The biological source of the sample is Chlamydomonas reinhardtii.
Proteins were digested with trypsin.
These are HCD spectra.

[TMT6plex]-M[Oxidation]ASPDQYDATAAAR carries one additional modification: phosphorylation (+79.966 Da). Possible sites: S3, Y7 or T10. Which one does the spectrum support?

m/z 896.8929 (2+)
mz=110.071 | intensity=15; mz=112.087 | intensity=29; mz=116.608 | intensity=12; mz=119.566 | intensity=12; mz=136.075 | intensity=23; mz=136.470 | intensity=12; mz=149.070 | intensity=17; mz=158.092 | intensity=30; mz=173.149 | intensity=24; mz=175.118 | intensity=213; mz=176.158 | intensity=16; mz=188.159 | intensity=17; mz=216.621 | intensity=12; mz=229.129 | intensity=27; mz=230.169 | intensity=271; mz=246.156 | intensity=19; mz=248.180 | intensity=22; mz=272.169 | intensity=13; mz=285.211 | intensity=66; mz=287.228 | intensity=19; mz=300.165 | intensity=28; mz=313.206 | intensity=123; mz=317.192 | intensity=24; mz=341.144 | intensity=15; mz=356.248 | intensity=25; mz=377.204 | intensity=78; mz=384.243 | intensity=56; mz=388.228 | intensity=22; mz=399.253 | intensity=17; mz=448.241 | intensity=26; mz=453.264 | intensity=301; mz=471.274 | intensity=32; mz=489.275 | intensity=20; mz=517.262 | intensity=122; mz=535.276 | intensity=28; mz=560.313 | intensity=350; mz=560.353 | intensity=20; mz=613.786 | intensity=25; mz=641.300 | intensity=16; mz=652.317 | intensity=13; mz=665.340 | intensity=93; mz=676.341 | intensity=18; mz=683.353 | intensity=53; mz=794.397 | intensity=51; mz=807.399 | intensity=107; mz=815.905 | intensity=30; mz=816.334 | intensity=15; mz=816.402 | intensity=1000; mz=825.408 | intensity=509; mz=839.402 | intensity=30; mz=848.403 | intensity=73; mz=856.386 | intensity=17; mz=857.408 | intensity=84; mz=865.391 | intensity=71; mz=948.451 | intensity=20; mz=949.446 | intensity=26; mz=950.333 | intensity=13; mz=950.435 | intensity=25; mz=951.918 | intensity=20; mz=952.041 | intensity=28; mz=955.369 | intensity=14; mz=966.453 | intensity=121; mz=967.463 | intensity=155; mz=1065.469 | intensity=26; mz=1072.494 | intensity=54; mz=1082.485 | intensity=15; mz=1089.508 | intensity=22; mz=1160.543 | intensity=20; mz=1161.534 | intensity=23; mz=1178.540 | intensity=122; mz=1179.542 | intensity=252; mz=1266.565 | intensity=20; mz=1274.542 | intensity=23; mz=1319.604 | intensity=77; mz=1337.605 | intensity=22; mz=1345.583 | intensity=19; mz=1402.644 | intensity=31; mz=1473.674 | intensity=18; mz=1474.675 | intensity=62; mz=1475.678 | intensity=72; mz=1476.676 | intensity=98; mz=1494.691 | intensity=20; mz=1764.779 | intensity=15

The site is S3, and the peptide is written [TMT6plex]-M[Oxidation]AS[Phospho]PDQYDATAAAR. It is S3, and not Y7, that fits b6 at 955.369, y9 at 966.453 and y11 at 1178.540. A fit to y6 at 560.313, y9 at 966.453 and y11 at 1178.540 is obtained with S3 and not with T10.

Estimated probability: 0.99
Marked peaks: 112.09 is immonium R-NH3; 136.08 is immonium Y; 158.09 is y1-NH3; 175.12 is y1; 229.13 is y2-NH3; 230.17 is tag ion; 246.16 is y2; 300.17 is y3-NH3; 317.19 is y3; 341.14 is int(PDQ); 377.20 is b1; 384.24 is b2-CH4SO; 388.23 is y4; 448.24 is b2; 489.28 is y5; 517.26 is b3-H3PO4; 560.31 is y6; 948.45 is y9-H2O; 955.37 is b6; 966.45 is y9; 1178.54 is y11